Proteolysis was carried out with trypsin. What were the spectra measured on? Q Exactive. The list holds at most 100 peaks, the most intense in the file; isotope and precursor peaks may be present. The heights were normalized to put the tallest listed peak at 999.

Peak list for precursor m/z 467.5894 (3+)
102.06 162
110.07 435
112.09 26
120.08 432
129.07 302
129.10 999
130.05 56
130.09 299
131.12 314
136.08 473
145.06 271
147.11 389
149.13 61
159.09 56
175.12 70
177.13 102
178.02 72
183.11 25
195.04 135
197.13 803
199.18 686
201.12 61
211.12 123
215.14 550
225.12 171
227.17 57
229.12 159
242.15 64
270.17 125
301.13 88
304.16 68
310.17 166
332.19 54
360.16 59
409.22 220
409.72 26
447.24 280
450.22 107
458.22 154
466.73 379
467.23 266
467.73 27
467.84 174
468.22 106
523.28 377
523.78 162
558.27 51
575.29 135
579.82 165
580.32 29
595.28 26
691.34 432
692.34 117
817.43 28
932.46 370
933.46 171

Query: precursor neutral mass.
From (m/z − 1.00728) × 3 we get 1399.746 Da.

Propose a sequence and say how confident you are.
EILIDNKQHYK
ID confidence: confident, 99%

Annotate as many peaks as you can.
  147.11 y1 +K
  310.17 y2 +Y
  447.24 y3 +H
  575.29 y4 +Q
  817.43 y6 +NK
  409.22 y6^2
  932.46 y7 +D
  523.28 y8^2 +I
  579.82 y9^2 +L
  129.10 y1-H2O
  130.09 y1-NH3
  558.27 y4-NH3
  458.22 y7-NH3^2
  225.12 b2-H2O
  102.06 a1
  215.14 a2
  199.18 int(IL-CO)
  227.17 int(IL)
  301.13 int(HY)
  110.07 immonium H
  136.08 immonium Y
  409.72 y6^2 iso1
  523.78 y8^2 iso1
  580.32 y9^2 iso1
  933.46 y7 iso1

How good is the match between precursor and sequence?
The m/z should be 467.5893 in theory, so the error is +0.3 ppm.

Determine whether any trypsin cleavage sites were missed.
It contains 1, located after K7.

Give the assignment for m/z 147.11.
The m/z 147.11 peak is y1, meaning the last residue (K), charge 1+.